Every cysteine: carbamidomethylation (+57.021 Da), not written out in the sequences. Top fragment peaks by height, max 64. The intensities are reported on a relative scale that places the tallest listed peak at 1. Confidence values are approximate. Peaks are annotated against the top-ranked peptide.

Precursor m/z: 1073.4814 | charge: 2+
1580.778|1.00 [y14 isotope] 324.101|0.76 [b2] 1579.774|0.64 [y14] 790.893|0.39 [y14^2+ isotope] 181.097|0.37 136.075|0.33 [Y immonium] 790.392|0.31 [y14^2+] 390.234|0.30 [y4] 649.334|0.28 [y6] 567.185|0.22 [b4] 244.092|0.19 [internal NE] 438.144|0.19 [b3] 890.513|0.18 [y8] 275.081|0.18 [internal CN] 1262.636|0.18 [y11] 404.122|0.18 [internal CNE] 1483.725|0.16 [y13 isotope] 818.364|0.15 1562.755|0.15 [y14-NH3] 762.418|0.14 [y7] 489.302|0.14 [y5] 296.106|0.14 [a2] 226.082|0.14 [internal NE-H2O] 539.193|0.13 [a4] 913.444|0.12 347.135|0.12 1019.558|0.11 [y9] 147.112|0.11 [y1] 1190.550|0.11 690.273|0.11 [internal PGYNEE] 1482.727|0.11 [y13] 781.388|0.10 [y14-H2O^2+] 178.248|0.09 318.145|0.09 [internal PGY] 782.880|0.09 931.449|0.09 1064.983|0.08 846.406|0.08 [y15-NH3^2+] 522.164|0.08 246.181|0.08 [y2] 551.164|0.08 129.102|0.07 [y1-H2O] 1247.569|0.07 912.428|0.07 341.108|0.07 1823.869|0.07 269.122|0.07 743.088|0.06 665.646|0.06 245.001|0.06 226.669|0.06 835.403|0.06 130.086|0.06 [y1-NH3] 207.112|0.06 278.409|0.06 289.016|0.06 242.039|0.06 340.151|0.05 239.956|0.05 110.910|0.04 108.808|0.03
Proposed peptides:
  YCNEPGYNEEKLCVGSVK, probability 0.99
Chemical formula: C91H140N24O32S2 | Calculated mass: 2144.9507 Da | Mass error: -1.1 ppm | Matched intensity: 75% | Backbone bonds with an ion: 13 of 17 | Measured neutral mass: 2144.948 Da | Order taken from the database: Y1-C2, G6-Y7, N8-E9, G15-S16

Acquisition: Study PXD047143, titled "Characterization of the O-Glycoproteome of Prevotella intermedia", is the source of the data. Sampled organism(s): Prevotella intermedia ATCC 25611 = DSM 20706. Prevotella intermedia was fractionated into membrane, soluble, detergent-extracted inner membrane and outer membrane vesicle samples to characterise its O-glycoproteome. Some membrane and vesicle samples were partially deglycosylated with trifluoromethanesulfonic acid. Proteins were separated by SDS-PAGE into 12 gel segments, digested and analysed by LC-MS/MS. Conditions of this sample: strain: ATCC 25611. Protein cleavage by trypsin. Acquisition was done on Orbitrap Fusion Lumos.